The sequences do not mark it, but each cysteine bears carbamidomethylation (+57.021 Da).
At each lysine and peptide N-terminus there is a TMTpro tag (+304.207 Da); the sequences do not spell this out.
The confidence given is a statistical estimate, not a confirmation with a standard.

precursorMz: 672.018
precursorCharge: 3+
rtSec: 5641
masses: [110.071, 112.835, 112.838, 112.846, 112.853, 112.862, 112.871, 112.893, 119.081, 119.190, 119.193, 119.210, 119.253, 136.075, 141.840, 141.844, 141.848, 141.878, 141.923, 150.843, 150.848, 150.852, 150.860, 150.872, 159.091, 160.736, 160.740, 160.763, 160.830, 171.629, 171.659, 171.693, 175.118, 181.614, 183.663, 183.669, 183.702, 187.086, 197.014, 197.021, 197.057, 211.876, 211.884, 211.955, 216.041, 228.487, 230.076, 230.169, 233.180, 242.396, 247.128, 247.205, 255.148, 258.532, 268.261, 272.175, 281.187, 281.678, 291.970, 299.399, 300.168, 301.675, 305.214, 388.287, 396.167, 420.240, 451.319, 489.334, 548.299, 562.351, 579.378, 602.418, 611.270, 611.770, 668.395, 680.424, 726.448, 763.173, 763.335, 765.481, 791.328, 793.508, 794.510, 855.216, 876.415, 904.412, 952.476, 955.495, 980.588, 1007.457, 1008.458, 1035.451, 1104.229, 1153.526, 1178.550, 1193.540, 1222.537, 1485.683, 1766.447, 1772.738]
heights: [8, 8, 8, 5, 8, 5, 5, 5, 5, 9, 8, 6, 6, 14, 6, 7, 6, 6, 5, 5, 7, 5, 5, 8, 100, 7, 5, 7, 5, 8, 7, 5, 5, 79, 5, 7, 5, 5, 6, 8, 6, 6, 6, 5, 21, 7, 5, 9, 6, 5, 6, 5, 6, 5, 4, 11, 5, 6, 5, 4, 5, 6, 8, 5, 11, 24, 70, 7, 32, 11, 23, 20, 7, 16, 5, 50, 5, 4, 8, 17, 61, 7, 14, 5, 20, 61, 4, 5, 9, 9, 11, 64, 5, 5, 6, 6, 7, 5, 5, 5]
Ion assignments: 136.075 -> imm Y; 159.091 -> imm W; 216.041 -> imm Y(ph); 272.175 -> internal WL-CO; 281.678 -> y2-NH3 2+; 300.168 -> internal WL; 305.214 -> tag ion; 420.240 -> b1; 451.319 -> y1; 548.299 -> b2; 562.351 -> y2-NH3; 579.378 -> y2; 680.424 -> y3; 763.335 -> a3; 791.328 -> b3; 793.508 -> y4; 876.415 -> a4; 904.412 -> b4; 1007.457 -> a5; 1008.458 -> a5 isotope; 1035.451 -> b5
Rank 1: DQY(+79.97)LMWLTQK, probability 99%
Molecular formula: C77[13C]14H143N16[15N]4O26PS
Calculated mass: 2013.0292 Da
Share of listed intensity explained: 51%
Backbone bonds with an ion: 9 of 9
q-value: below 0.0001
From protein: Phosphatidylinositol 3-kinase regulatory subunit alpha (PIK3R1, P27986)
Protein positions: 578-587
Protein's organism: Homo sapiens
Residues whose order the peaks leave open: none

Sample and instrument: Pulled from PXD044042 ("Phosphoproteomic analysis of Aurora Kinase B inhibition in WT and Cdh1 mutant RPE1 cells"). The sample was obtained from Homo sapiens. Digestion: trypsin. Fragmentation was carried out by HCD, with Orbitrap Eclipse as the instrument.